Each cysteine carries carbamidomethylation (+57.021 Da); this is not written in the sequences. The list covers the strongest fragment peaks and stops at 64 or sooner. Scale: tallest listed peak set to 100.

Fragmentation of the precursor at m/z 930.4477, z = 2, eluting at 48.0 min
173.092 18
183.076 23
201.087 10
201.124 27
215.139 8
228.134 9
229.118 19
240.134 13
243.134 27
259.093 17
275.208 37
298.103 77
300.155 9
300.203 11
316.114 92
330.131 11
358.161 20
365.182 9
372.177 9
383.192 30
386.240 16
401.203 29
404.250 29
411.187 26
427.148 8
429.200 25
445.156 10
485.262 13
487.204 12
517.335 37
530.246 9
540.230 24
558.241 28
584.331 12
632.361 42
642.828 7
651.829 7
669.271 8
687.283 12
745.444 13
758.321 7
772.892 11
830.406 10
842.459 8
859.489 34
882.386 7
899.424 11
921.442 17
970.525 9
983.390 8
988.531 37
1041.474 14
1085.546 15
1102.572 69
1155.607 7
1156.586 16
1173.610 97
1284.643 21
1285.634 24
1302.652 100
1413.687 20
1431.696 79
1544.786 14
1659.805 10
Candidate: EADLEEANENLDIEKK
Match confidence: high, 99%
Mods: none; Calculated monoisotopic mass: 1858.8796 Da; Precursor error: +0.7 ppm; Share of listed intensity explained: 91%; Bond coverage: 13 of 15; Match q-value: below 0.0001; Protein match: Myosin heavy chain (EHI_110180, C4LU72); Taxon: Entamoeba histolytica
Assignments:
173.092 18 a(2)
183.076 23 b(2)-H2O
201.087 10 b(2)
201.124 27 internal DL-CO
215.139 8 internal LE-CO
228.134 9 internal NL
229.118 19 internal DL
240.134 13 unassigned
243.134 27 internal LE
259.093 17 internal EE
275.208 37 y(2)
298.103 77 b(3)-H2O
300.155 9 internal ADL
300.203 11 unassigned
316.114 92 b(3)
330.131 11 internal EEA
358.161 20 internal DLE
365.182 9 unassigned
372.177 9 internal LEE
383.192 30 unassigned
386.240 16 y(3)-H2O
401.203 29 a(4)
404.250 29 y(3)
411.187 26 b(4)-H2O
427.148 8 unassigned
429.200 25 b(4)
445.156 10 unassigned
485.262 13 unassigned
487.204 12 internal DLEE
517.335 37 y(4)
530.246 9 a(5)
540.230 24 b(5)-H2O
558.241 28 b(5)
584.331 12 unassigned
632.361 42 y(5)
642.828 7 y(11)-H2O++
651.829 7 y(11)++
669.271 8 b(6)-H2O
687.283 12 b(6)
745.444 13 y(6)
758.321 7 b(7)
772.892 11 y(13)++
830.406 10 y(14)++
842.459 8 y(7)-NH3
859.489 34 y(7)
882.386 7 unassigned
899.424 11 unassigned
921.442 17 prec-H2O++
970.525 9 y(8)-H2O
983.390 8 b(9)-H2O
988.531 37 y(8)
1041.474 14 unassigned
1085.546 15 y(9)-NH3
1102.572 69 y(9)
1155.607 7 y(10)-H2O
1156.586 16 y(10)-NH3
1173.610 97 y(10)
1284.643 21 y(11)-H2O
1285.634 24 y(11)-NH3
1302.652 100 y(11)
1413.687 20 y(12)-H2O
1431.696 79 y(12)
1544.786 14 y(13)
1659.805 10 y(14)

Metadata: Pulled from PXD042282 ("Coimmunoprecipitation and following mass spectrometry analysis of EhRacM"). The sample under study is from Entamoeba histolytica HM-1:IMSS. The sample: strain: HM-1:IMSS; material: trophozoites; genotype: empty vector (pEhEx-HA mock); treatment: DSP crosslinking; medium: BIS medium; extract: anti-HA co-immunoprecipitation eluate. Cleavage enzyme: trypsin. Instrument | Orbitrap Fusion Lumos.